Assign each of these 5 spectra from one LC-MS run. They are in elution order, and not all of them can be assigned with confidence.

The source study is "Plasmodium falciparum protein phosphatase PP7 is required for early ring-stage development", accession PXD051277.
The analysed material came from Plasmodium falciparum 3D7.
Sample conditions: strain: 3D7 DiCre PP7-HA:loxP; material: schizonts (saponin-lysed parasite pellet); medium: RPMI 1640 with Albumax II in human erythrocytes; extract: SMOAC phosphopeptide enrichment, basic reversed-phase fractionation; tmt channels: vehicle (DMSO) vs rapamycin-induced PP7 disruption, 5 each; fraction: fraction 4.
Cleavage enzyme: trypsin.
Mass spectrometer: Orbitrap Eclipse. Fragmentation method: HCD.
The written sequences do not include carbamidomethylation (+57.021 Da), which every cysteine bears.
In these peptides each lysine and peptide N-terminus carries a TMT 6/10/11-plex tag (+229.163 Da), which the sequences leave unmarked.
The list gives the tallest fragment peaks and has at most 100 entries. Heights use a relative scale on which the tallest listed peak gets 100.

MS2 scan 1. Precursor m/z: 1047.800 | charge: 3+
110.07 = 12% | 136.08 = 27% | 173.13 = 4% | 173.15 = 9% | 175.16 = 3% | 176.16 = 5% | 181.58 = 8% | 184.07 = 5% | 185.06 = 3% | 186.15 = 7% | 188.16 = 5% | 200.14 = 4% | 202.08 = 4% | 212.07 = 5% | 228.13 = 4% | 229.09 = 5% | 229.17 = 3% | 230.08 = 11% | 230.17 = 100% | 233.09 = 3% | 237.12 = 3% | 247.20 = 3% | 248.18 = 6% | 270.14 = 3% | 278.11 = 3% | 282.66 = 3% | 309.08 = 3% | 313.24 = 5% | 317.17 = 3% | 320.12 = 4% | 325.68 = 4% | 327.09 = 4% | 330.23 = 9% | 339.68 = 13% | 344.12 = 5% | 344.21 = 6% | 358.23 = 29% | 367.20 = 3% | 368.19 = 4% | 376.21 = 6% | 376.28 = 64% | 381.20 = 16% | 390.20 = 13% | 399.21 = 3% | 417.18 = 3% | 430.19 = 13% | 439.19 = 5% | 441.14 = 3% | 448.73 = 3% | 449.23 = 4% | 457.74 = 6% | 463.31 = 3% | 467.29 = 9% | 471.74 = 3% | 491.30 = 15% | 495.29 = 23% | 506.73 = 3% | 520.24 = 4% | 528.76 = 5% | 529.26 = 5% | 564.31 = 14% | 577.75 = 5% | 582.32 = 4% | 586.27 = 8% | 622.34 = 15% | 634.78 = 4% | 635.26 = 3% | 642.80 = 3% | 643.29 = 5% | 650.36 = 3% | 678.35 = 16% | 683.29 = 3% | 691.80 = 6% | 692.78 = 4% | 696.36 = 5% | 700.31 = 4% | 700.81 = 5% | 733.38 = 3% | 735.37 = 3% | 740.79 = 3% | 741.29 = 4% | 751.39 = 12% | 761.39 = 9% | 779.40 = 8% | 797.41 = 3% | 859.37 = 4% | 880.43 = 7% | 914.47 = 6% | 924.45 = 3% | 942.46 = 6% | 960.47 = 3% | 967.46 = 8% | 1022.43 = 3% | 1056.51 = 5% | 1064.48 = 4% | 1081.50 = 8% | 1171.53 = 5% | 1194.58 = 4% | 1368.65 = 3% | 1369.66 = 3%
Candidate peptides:
#1 QHS(+79.97)NTYNDNNIYSSLNSEEMDK - fairly confident, 85%
#2 QHSNT(+79.97)YNDNNIYSSLNSEEMDK - doubtful, 10%
Modifications: phosphorylation on S3 | Bond coverage: 13 of 21 | Source protein: Uncharacterized protein (PF3D7_1313800, C0H5B3) | Residues: 2388-2409 | Residues the ladder does not order: S3-T5, Y6-D8, N9-Y12
Labelled peaks (best match): 110.07 Imm-H; 136.08 Imm-Y; 184.07 internal-NS-H2O; 200.14 internal-NI-CO; 202.08 internal-NS; 228.13 internal-NI; 229.09 internal-NN; 230.08 internal-ND; 230.17 whole tag; 278.11 internal-YN; 282.66 b(3)-H3PO4++; 330.23 a(1); 339.68 b(4)-H3PO4++; 344.12 internal-NDN; 358.23 b(1); 376.28 y(1); 390.20 b(5)-H3PO4++; 430.19 b(5)-H2O++; 439.19 b(5)++; 467.29 a(2); 471.74 b(6)-H3PO4++; 491.30 y(2); 495.29 b(2); 528.76 b(7)-H3PO4++; 529.26 b(7)-H3PO4++ isotope; 564.31 b(3)-H3PO4; 586.27 b(8)-H3PO4++; 622.34 y(3); 635.26 b(8)++; 643.29 b(9)-H3PO4++; 678.35 b(4)-H3PO4; 700.31 b(10)-H3PO4++; 700.81 b(10)-H3PO4++ isotope; 733.38 y(4)-H2O; 740.79 b(10)-NH3++; 741.29 b(10)-NH3++ isotope; 751.39 y(4); 779.40 b(5)-H3PO4; 859.37 b(5)-H2O; 880.43 y(5); 942.46 b(6)-H3PO4; 967.46 y(6); 1022.43 b(6)-H2O; 1056.51 b(7)-H3PO4; 1064.48 y(7)-NH3; 1081.50 y(7); 1171.53 b(8)-H3PO4; 1194.58 y(8); 1368.65 y(10); 1369.66 y(10) isotope

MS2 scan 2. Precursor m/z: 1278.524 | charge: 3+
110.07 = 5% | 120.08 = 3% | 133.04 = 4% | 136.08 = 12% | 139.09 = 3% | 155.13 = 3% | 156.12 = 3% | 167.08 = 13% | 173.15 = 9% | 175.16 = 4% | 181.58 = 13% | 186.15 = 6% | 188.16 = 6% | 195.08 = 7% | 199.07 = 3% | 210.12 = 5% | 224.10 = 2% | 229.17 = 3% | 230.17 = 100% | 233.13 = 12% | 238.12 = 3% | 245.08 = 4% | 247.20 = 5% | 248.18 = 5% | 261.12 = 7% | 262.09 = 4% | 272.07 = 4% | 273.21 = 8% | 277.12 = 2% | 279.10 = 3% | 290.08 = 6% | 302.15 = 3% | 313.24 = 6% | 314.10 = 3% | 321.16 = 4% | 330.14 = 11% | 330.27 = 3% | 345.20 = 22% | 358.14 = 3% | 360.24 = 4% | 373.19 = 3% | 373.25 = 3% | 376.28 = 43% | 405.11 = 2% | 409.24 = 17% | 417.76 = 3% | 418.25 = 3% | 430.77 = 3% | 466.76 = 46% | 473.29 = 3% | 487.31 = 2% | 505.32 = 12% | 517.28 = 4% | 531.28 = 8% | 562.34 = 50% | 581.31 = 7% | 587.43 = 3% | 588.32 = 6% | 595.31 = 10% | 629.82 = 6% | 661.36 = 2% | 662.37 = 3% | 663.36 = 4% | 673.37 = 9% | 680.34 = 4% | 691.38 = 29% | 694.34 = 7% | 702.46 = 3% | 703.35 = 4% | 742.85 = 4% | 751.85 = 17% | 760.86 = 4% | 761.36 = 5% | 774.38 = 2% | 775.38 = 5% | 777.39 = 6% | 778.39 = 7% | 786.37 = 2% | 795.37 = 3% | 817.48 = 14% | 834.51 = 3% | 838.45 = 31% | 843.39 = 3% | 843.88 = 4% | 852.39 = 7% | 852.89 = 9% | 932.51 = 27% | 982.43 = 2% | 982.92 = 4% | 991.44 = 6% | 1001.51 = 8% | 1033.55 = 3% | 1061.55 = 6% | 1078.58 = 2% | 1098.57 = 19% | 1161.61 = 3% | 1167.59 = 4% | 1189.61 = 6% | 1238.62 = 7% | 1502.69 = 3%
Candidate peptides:
#1 DKDDEQS(+79.97)EDSNYDECEAS(+79.97)PYFEGEK - fairly confident, 95%
Modifications: phosphorylation on S7 and phosphorylation on S18 | Bond coverage: 13 of 24 | Source protein: EF-hand calcium-binding domain-containing protein, putative (PF3D7_1025000, Q8IJF4) | Residues: 466-490 | Residues the ladder does not order: S7-S18
Labelled peaks: 120.08 Imm-F; 133.04 Imm-C(cam); 136.08 Imm-Y; 230.17 whole tag; 233.13 internal-PY-CO; 245.08 internal-DE; 261.12 internal-PY; 262.09 internal-EC-CO; 272.07 internal-EC-H2O; 277.12 internal-FE; 279.10 internal-YD; 290.08 internal-EC; 345.20 b(1); 376.28 y(1); 405.11 internal-DEC; 409.24 b(3)++; 466.76 b(4)++; 473.29 internal-KD; 487.31 y(2)-H2O; 505.32 y(2); 531.28 b(5)++; 562.34 y(3); 588.32 internal-KDD; 595.31 b(6)++; 629.82 b(7)-H3PO4++; 673.37 y(4)-H2O; 691.38 y(4); 694.34 b(8)-H3PO4++; 702.46 b(2); 751.85 b(9)-H3PO4++; 795.37 b(10)-H3PO4++; 817.48 b(3); 838.45 y(5); 852.39 b(11)-H3PO4++; 852.89 b(11)-H3PO4++ isotope; 932.51 b(4); 991.44 b(13)-H3PO4++; 1001.51 y(6); 1033.55 a(5); 1061.55 b(5); 1098.57 y(7); 1161.61 a(6); 1167.59 y(8)-H3PO4; 1189.61 b(6); 1238.62 y(9)-H3PO4; 1502.69 b(9)-H3PO4

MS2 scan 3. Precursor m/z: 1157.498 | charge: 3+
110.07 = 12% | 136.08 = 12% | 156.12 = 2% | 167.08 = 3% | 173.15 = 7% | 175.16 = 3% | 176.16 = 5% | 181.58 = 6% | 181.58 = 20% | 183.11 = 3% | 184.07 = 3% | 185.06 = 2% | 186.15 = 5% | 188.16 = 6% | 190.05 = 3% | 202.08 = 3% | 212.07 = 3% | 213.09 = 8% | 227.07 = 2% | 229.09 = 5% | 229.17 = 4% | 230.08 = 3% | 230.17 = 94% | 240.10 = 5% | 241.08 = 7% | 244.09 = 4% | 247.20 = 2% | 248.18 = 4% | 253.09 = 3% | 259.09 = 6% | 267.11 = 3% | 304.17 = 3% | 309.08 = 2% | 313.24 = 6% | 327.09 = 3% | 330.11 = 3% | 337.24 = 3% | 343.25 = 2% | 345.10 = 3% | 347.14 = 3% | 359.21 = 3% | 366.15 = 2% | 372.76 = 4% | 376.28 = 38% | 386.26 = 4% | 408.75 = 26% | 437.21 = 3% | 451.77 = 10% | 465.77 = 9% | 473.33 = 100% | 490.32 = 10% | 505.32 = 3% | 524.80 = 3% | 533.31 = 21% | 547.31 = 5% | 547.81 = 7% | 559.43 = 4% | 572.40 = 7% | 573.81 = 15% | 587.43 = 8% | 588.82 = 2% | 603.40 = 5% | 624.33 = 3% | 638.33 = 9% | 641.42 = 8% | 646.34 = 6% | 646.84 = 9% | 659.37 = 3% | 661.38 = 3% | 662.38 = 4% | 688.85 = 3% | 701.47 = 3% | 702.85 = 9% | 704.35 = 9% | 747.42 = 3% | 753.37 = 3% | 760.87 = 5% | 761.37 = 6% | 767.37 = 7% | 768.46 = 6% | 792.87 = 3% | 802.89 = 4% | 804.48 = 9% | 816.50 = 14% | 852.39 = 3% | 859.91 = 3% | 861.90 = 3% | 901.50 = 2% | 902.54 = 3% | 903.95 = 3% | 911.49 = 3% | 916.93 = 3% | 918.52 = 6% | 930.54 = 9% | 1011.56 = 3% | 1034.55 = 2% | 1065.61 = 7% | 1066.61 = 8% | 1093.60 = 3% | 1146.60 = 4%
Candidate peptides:
#1 KNDNYM(+15.99)DDNMS(+79.97)IDDNDNYS(+79.97)VPK - confident, 98%
Modifications: oxidation on M6, phosphorylation on S11 and phosphorylation on S19 | Bond coverage: 9 of 21 | Source protein: RNA-binding protein, putative (PF3D7_0605100, C6KSP9) | Residues: 344-365 | Residues the ladder does not order: M6-N9, M10-S19
Labelled peaks: 136.08 Imm-Y; 230.17 whole tag; 345.10 internal-DDN; 376.28 y(1); 408.75 b(3)++; 465.77 b(4)++; 473.33 y(2); 547.31 b(5)++; 559.43 a(1); 572.40 y(3); 587.43 b(1); 641.42 y(4)-H3PO4; 701.47 b(2); 792.87 b(9)++; 804.48 y(5)-H3PO4; 816.50 b(3); 918.52 y(6)-H3PO4; 930.54 b(4); 1065.61 a(5); 1066.61 a(5) isotope; 1093.60 b(5)

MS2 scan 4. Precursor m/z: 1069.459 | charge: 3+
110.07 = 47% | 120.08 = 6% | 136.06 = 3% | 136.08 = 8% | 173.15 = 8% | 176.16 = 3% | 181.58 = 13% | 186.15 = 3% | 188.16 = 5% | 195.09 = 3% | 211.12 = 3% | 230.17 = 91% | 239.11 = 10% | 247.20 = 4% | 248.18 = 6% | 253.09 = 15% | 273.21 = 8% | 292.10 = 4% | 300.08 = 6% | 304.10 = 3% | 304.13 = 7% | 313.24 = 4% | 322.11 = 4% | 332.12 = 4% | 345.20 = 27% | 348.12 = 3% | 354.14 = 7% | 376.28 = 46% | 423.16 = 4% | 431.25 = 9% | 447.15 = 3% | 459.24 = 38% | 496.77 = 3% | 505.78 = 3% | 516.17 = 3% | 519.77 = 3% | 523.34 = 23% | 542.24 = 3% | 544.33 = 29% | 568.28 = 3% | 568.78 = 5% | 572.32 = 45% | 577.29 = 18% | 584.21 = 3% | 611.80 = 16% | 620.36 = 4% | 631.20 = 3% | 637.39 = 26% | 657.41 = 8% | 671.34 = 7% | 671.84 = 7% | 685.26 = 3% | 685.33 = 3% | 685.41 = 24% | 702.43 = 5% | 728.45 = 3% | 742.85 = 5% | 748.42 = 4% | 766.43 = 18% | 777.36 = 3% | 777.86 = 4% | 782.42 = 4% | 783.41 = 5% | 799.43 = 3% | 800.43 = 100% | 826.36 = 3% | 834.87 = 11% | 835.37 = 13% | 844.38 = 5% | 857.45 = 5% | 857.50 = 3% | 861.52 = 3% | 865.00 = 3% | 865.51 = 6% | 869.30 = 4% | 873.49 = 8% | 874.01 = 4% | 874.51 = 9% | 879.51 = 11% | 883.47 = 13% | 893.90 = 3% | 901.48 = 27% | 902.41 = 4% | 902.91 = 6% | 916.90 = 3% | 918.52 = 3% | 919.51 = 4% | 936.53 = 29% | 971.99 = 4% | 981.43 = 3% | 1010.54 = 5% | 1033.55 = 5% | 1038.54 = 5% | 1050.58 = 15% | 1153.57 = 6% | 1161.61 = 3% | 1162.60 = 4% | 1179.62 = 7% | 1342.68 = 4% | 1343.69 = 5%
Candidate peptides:
#1 DNLLDTHDS(+79.97)FDS(+79.97)DYENGLENFK - fairly confident, 95%
#2 DNLLDTHDS(+79.97)FDSDY(+79.97)ENGLENFK - doubtful, 5%
Modifications: phosphorylation on S9 and phosphorylation on S12 | Bond coverage: 17 of 21 | Source protein: Rab GTPase activator, putative (PF3D7_1467900, Q8IKF8) | Residues: 1077-1098 | Residues the ladder does not order: S9-D13
Labelled peaks (best match): 110.07 Imm-H; 120.08 Imm-F; 136.08 Imm-Y; 211.12 internal-TH-CO; 230.17 whole tag; 239.11 internal-TH; 253.09 internal-HD; 345.20 b(1); 354.14 internal-DTH; 376.28 y(1); 431.25 a(2); 459.24 b(2); 519.77 b(7)++; 523.34 y(2); 544.33 a(3); 568.28 b(8)-H2O++; 572.32 b(3); 577.29 b(8)++; 611.80 b(9)-H3PO4++; 620.36 y(3)-NH3; 637.39 y(3); 657.41 a(4); 685.33 b(10)-H3PO4++; 685.41 b(4); 742.85 b(11)-H3PO4++; 748.42 y(4)-H2O; 766.43 y(4); 782.42 b(5)-H2O; 783.41 b(5)-NH3; 800.43 b(5); 873.49 a(6); 879.51 y(5); 883.47 b(6)-H2O; 901.48 b(6); 918.52 y(6)-H2O; 919.51 y(6)-NH3; 936.53 y(6); 1010.54 a(7); 1033.55 y(7)-NH3; 1038.54 b(7); 1050.58 y(7); 1153.57 b(8); 1161.61 y(8)-H2O; 1162.60 y(8)-NH3; 1179.62 y(8); 1342.68 y(9); 1343.69 y(9) isotope

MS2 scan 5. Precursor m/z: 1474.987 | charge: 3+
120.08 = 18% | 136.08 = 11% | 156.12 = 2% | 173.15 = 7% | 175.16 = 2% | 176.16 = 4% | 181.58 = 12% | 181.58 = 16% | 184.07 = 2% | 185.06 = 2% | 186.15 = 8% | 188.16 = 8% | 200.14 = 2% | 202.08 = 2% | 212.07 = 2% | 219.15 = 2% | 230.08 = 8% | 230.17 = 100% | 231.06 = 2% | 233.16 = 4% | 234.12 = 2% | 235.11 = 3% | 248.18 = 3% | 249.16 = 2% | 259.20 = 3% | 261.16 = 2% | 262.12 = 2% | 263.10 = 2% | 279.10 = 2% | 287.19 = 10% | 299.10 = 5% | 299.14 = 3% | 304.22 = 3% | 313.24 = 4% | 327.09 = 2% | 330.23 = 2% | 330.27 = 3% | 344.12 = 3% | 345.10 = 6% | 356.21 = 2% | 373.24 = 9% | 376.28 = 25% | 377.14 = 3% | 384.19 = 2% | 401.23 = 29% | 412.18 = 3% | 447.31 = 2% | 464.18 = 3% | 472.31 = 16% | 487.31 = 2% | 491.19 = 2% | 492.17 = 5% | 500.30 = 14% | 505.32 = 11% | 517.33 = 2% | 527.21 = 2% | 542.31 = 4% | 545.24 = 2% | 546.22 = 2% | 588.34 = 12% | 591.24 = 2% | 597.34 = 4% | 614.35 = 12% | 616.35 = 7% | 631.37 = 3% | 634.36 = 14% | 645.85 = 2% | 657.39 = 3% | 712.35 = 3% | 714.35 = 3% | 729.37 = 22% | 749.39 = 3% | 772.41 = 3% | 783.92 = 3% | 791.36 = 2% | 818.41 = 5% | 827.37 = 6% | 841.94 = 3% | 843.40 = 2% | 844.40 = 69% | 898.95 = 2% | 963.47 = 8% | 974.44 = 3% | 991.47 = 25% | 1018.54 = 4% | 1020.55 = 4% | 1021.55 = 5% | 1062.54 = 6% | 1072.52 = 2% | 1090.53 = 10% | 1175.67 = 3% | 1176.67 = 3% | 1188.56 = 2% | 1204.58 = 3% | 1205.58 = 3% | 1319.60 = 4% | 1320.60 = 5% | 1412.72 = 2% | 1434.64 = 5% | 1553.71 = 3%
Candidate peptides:
#1 GNVNDDFVNDNFIYYDS(+79.97)NIDDIYDKS(+79.97)DEEK - tentative, 40%
#2 GNVNDDFVNDNFIY(+79.97)YDSNIDDIYDKS(+79.97)DEEK - doubtful, 30%
#3 GNVNDDFVNDNFIYY(+79.97)DSNIDDIYDKS(+79.97)DEEK - doubtful, 25%
Source protein: Ubiquitin-like protein, putative (PF3D7_0922100, Q8I2T2) | Residues: 1274-1303
Labelled peaks (best match): 120.08 Imm-F; 136.08 Imm-Y; 202.08 internal-ND-CO; 230.08 internal-ND; 230.17 whole tag; 231.06 internal-DD; 233.16 internal-FI-CO; 234.12 internal-NF-CO; 235.11 internal-DF-CO; 259.20 a(1); 261.16 internal-FI; 262.12 internal-NF; 263.10 internal-DF; 279.10 internal-YD; 287.19 b(1); 344.12 internal-NDN; 345.10 internal-NDD; 373.24 a(2); 376.28 y(1); 377.14 internal-DNF; 401.23 b(2); 472.31 a(3); 487.31 y(2)-H2O; 491.19 internal-NDNF; 492.17 internal-NDDF; 500.30 b(3); 505.32 y(2); 588.34 y(6)-H3PO4++; 614.35 b(4); 616.35 y(3)-H2O; 634.36 y(3); 645.85 y(7)-H3PO4++; 712.35 b(5)-NH3; 729.37 b(5); 749.39 y(4); 783.92 y(9)-H3PO4++; 818.41 y(5)-H3PO4; 827.37 b(6)-NH3; 844.40 b(6); 898.95 y(11)-H3PO4++; 963.47 a(7); 974.44 b(7)-NH3; 991.47 b(7); 1062.54 a(8); 1072.52 b(8)-H2O; 1090.53 b(8); 1175.67 y(6)-H3PO4; 1176.67 y(6)-H3PO4 isotope; 1204.58 b(9); 1205.58 b(9) isotope; 1319.60 b(10); 1320.60 b(10) isotope